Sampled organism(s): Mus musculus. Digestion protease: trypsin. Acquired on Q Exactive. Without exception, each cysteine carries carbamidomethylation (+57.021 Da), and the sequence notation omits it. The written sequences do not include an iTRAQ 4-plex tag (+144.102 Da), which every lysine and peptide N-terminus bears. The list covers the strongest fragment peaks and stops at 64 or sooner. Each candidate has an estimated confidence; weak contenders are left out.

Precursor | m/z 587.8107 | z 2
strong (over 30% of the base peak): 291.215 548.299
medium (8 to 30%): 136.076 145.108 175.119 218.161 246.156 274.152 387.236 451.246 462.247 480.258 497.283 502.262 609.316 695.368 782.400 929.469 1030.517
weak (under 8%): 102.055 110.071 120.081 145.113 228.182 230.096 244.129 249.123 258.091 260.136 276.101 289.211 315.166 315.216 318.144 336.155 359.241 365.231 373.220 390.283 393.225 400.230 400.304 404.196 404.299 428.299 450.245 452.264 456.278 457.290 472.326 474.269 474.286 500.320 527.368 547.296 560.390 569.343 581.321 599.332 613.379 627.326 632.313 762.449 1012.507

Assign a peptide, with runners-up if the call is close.
TFSFPCK - high

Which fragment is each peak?
120.081 -> Imm-F; 145.108 -> tag ion; 218.161 -> a1; 230.096 -> int. PC-CO; 246.156 -> b1; 258.091 -> int. PC; 291.215 -> y1; 365.231 -> a2; 393.225 -> b2; 451.246 -> y2; 452.264 -> a3; 462.247 -> b3-H2O; 480.258 -> b3; 548.299 -> y3; 599.332 -> a4; 609.316 -> b4-H2O; 627.326 -> b4; 695.368 -> y4; 782.400 -> y5; 929.469 -> y6

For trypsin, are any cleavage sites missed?
No missed cleavages.

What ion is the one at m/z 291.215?
The ion y1 accounts for m/z 291.215: the last residue (K), charge 1+.